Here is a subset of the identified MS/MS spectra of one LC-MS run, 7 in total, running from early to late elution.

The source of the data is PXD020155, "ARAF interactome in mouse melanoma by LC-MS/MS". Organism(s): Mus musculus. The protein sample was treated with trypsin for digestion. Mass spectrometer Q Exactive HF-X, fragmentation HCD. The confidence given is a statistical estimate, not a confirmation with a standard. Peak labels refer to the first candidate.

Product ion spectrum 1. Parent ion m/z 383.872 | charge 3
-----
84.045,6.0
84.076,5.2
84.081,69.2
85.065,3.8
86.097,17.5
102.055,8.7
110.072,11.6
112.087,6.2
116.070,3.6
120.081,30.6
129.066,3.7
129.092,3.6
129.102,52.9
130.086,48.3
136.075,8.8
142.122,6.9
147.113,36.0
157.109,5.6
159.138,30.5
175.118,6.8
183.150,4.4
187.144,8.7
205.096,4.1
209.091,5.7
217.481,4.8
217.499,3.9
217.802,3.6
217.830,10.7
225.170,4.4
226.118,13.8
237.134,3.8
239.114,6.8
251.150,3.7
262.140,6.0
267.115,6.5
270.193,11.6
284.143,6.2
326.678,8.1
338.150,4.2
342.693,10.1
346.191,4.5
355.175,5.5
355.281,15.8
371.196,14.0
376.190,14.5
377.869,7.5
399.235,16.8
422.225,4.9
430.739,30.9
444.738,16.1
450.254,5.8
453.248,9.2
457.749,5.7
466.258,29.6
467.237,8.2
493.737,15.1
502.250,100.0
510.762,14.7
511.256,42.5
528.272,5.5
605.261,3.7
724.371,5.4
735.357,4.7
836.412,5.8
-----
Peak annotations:
* 147.11 = y1 +K
* 262.14 = y2 +D
* 376.19 = y6^2
* 270.19 = b2 +RL
* 399.24 = b3 +E
* 528.27 = b4 +E
* 342.69 = b5^2 +R
* 444.74 = b7^2 +GF
* 502.25 = b8^2 +D
* 129.10 = y1-18
* 130.09 = y1-17
* 511.26 = b4-17
* 724.37 = b6-17
* 493.74 = b8-17^2
* 377.87 = p-18^3
* 205.10 = internal-GF
* 84.05 = imm. E-18
* 84.08 = imm. K-17
* 86.10 = imm. L/I
* 102.06 = imm. E
* 112.09 = imm. R-17
* 120.08 = imm. F
Sequence: RLEERGFDK [99%]
Formula: C49H80N16O16; Share of listed intensity explained: 60%; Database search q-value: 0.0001

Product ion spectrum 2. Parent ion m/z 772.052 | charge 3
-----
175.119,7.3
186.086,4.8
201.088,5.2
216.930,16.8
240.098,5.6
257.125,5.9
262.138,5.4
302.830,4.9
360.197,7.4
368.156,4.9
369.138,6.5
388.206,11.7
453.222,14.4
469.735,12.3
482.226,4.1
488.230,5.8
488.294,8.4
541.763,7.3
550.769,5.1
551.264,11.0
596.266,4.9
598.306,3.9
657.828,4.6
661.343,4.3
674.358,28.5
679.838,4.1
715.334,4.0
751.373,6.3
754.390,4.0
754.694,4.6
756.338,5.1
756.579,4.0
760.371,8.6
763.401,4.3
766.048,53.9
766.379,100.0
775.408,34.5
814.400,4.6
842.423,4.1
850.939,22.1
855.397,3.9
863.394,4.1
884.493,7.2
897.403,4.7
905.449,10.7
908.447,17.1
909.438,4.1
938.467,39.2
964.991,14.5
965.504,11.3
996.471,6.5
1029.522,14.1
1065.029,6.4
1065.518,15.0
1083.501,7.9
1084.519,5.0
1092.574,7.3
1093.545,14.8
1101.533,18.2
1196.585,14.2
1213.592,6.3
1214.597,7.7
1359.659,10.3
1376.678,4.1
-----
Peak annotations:
* 175.12 = y1 +R
* 360.20 = y3 +GQ
* 488.29 = y4 +K
* 674.36 = y6 +GE
* 775.41 = y7 +T
* 388.21 = y7^2
* 938.47 = y8 +Y
* 469.74 = y8^2
* 1101.53 = y9 +Y
* 551.26 = y9^2
* 1214.60 = y10 +L
* 850.94 = y15^2
* 908.45 = y16^2 +D
* 964.99 = y17^2 +I
* 1029.52 = y18^2 +E
* 1065.03 = y19^2 +A
* 1093.55 = y20^2 +G
* 186.09 = b2 +QG
* 257.13 = b3 +A
* 550.77 = b11^2
* 1376.68 = b13 +LY
* 1084.52 = y9-17
* 842.42 = y15-17^2
* 240.10 = b3-17
* 368.16 = b4-18
* 369.14 = b4-17
* 482.23 = b5-17
* 596.27 = b6-18
* 897.40 = b9-17
* 996.47 = b10-17
* 1083.50 = b11-17
* 541.76 = b11-18^2
* 1196.59 = b12-17
* 598.31 = b12-18^2
* 1359.66 = b13-17
* 679.84 = b13-18^2
* 766.05 = p-18^3
* 766.38 = p-17^3
* 201.09 = internal-AE
Sequence: QGAEIDGRSVSLYYTGEKGQR [99%]
Formula: C98H156N30O35; Share of listed intensity explained: 76%; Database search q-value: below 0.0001

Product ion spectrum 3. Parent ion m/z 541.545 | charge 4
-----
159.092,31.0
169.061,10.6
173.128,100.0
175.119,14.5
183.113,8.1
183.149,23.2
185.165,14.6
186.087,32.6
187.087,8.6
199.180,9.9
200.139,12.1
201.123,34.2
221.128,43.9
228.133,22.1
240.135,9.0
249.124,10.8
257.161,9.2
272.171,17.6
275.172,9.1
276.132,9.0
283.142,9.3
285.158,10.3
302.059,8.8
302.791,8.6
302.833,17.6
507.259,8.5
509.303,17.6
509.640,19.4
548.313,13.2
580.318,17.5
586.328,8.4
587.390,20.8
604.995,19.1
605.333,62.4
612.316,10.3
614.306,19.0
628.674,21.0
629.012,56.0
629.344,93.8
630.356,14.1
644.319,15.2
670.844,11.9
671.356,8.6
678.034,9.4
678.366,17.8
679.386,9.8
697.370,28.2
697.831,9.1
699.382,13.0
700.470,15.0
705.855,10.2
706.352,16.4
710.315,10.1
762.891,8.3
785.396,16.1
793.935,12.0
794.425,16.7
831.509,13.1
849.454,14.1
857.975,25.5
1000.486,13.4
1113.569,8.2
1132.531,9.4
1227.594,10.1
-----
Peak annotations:
* 275.17 = y2 +QK
* 587.39 = y5 +ALK
* 700.47 = y6 +L
* 831.51 = y7 +M
* 793.94 = y13^2
* 857.98 = y14^2 +Q
* 201.12 = b2 +TV
* 257.16 = y2-18
* 849.45 = y14-17^2
* 183.11 = b2-18
* 173.13 = a2
Sequence: TVTFQQERDQVMLALKQK [90%]
Formula: C94H159N27O29S; Share of listed intensity explained: 22%; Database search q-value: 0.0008
Likely interfering peptide: GQVINLDQLHSSWK (3+, m/z 542.29): b2 186.09, b3 285.16, y4 507.26, y5 644.32, y8 1000.49, y9 1113.57

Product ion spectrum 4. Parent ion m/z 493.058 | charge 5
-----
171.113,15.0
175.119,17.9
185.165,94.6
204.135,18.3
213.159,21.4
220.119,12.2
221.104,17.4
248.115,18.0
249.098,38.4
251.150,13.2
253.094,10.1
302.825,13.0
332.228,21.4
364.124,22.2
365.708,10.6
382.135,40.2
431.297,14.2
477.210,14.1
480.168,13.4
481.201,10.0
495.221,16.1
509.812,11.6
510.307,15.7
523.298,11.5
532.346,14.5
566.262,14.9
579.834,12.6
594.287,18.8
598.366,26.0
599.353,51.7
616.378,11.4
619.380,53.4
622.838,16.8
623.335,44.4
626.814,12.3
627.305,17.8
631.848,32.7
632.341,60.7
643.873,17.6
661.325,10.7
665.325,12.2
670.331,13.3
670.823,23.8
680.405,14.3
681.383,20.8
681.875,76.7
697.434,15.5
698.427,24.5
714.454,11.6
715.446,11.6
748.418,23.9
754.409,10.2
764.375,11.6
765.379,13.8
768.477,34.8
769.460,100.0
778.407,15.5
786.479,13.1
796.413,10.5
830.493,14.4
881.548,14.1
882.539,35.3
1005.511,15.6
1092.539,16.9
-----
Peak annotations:
* 204.14 = y2 +GK
* 332.23 = y3 +K
* 431.30 = y4 +V
* 532.35 = y5 +T
* 619.38 = y6 +S
* 748.42 = y7 +E
* 171.11 = b2 +GL
* 365.71 = y7-18^2
Sequence: GLQHPNIVRFYDSWESTVKGK [90%]
Formula: C112H169N31O32; Share of listed intensity explained: 12%; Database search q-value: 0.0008

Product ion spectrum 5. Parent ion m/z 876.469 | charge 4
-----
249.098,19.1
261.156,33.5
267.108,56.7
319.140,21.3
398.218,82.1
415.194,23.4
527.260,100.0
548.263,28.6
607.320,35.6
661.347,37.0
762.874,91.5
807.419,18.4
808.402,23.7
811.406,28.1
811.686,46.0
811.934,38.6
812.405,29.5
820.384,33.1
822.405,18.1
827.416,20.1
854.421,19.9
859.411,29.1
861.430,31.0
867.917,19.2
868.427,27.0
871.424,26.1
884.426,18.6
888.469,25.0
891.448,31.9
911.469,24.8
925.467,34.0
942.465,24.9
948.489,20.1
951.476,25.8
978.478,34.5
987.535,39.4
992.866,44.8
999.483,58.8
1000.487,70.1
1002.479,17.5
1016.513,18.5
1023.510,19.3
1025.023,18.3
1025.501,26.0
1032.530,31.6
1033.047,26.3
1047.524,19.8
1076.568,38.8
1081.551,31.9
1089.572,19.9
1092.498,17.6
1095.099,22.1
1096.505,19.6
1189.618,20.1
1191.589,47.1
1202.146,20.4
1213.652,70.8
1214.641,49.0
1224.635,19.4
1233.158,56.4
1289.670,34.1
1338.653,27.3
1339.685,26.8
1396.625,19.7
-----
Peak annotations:
* 548.26 = y5
* 661.35 = y6 +L
* 888.47 = y8 +NI
* 987.54 = y9 +V
* 1213.65 = y11 +PE
* 607.32 = y11^2
* 911.47 = y16^2
* 1032.53 = y18^2 +LE
* 1189.62 = y21^2 +NSL
* 1233.16 = y22^2 +S
* 1289.67 = y23^2 +L
* 992.87 = y27^3
* 261.16 = b2 +IF
* 398.22 = b3 +H
* 527.26 = b4 +E
* 925.47 = b8
* 1025.02 = b18^2
* 1081.55 = b19^2 +I
* 1224.64 = y22-17^2
* 808.40 = b7-18
* 951.48 = b17-18^2
* 1016.51 = b18-17^2
Sequence: IFHEPTTVLSNSLLEHTEIKPEVNILASENK [90%]
Formula: C156H252N40O51; Share of listed intensity explained: 40%; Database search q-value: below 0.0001

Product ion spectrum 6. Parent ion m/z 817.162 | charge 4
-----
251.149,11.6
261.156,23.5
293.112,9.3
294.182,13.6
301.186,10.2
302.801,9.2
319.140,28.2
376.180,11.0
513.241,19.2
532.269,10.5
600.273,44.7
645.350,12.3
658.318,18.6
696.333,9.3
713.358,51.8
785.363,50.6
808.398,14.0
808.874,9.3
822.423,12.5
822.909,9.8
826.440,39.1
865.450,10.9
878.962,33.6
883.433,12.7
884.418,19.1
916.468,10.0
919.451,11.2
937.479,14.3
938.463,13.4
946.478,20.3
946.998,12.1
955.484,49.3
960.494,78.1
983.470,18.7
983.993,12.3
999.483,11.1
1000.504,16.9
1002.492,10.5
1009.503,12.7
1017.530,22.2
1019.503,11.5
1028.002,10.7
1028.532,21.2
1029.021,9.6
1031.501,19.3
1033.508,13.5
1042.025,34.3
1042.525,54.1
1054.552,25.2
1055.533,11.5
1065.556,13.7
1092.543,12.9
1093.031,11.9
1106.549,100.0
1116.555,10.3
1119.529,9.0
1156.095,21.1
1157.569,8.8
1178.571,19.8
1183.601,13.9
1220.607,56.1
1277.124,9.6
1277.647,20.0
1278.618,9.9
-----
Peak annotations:
* 261.16 = y2 +NK
* 513.24 = y4 +HD
* 600.27 = y5 +S
* 713.36 = y6 +L
* 826.44 = y7 +I
* 955.48 = y8 +E
* 1054.55 = y9 +V
* 1183.60 = y10 +E
* 822.42 = b15^2
* 878.96 = b16^2 +L
* 960.49 = b17^2 +Y
* 1042.03 = b18^2 +Y
* 1106.55 = b19^2 +E
* 1156.10 = b20^2 +V
* 1220.61 = b21^2 +E
* 1002.49 = b26^3
* 696.33 = y6-17
* 937.48 = y8-18
* 938.46 = y8-17
* 1033.51 = b18-17^2
* 293.11 = internal-YE
* 1042.53 = b18^2 M+1
Sequence: FVEGEVVRGRWPGSSLYYEVEILSHDNK [90%]
Formula: C148H221N39O45; Share of listed intensity explained: 54%; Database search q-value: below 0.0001

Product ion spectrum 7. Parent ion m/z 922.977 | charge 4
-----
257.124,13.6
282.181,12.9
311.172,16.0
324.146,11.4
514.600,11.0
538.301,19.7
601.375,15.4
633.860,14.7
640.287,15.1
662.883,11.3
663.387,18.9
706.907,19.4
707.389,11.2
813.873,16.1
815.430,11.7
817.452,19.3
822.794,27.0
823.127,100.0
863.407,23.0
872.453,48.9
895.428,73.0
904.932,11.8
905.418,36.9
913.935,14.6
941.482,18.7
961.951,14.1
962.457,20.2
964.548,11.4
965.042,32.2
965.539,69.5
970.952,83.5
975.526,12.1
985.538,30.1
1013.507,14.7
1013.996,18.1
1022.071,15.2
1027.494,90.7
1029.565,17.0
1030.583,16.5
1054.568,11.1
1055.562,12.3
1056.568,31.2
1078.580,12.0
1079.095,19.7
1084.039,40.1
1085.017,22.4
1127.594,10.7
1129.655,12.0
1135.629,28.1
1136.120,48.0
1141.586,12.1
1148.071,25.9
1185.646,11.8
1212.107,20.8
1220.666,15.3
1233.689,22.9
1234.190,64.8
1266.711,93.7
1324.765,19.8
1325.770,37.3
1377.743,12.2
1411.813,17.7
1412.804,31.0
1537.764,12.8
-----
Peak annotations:
* 815.43 = y7
* 872.45 = y8 +G
* 985.54 = y9 +L
* 1056.57 = y10 +A
* 1266.71 = y12 +PL
* 633.86 = y12^2
* 813.87 = b15^2
* 863.41 = b16^2 +V
* 913.94 = b17^2 +T
* 970.95 = b18^2 +N
* 1027.49 = b19^2 +I
* 1084.04 = b20^2 +L
* 1148.07 = b21^2 +Q
* 1212.11 = b22^2 +Q
* 1377.74 = y13-17
* 904.93 = b17-18^2
* 905.42 = b17-17^2
* 961.95 = b18-18^2
* 282.18 = internal-PLA
* 962.46 = b18-18^2 M+1
Sequence: GQGTDRLLSTESHDEVTNILQQPLALGYFVSTAK [90%]
Formula: C161H258N44O55; Share of listed intensity explained: 39%; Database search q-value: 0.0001